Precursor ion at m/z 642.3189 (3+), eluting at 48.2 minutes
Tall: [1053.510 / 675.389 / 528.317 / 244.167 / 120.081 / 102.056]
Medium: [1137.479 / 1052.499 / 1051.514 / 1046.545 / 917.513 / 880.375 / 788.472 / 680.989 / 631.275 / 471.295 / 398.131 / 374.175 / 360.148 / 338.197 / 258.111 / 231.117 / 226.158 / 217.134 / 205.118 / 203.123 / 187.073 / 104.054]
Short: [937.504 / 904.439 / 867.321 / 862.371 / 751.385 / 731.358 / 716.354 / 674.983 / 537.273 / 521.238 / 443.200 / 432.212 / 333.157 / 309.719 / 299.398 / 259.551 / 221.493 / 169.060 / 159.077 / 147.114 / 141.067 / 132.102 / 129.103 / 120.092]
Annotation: 102.056 [immonium E]; 120.081 [immonium F]; 129.103 [y1-H2O+]; 147.114 [y1+]; 159.077 [a2+]; 169.060 [b2-H2O+]; 187.073 [b2+]; 226.158 [y2-H2O+]; 244.167 [y2+]; 258.111 [b3+]; 333.157 [internal FGGA]; 338.197 [y7++]; 374.175 [internal PFE]; 471.295 [y5+]; 528.317 [y6+]; 631.275 [b6+]; 675.389 [y7+]; 788.472 [y8+]; 917.513 [y9+]; 1137.479 [b10+]
Peptide candidates:
* ADAPFEFTEEIFGGAVPK (99%)
Calculated monoisotopic mass: 1923.9254 Da; Bond coverage: 10 of 17; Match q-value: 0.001; Protein: Elongation factor G (SAMN02745219_00901, A0A1M6DGA6); Position in protein: 493-510; Precursor neutral mass: 1923.935 Da; Peptide ends: one end was not made by the enzyme; Residues whose order the peaks leave open: A1-D2, P4-E6, F7-E9, G14-V16

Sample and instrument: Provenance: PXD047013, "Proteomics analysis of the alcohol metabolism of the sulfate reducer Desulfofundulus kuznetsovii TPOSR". Derived from Desulfofundulus sp. TPOSR. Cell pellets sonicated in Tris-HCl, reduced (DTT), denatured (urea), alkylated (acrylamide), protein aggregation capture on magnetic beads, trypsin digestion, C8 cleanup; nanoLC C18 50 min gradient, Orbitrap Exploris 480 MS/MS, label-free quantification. The sample: strain: TPOSR (DSM 110707); genome: GCF_011393055.1; material: cells; treatment: methanol (20 mM) as electron donor; time: mid-exponential phase. Proteolytic enzyme: trypsin. Fragmentation: HCD; instrument: Orbitrap Exploris 480.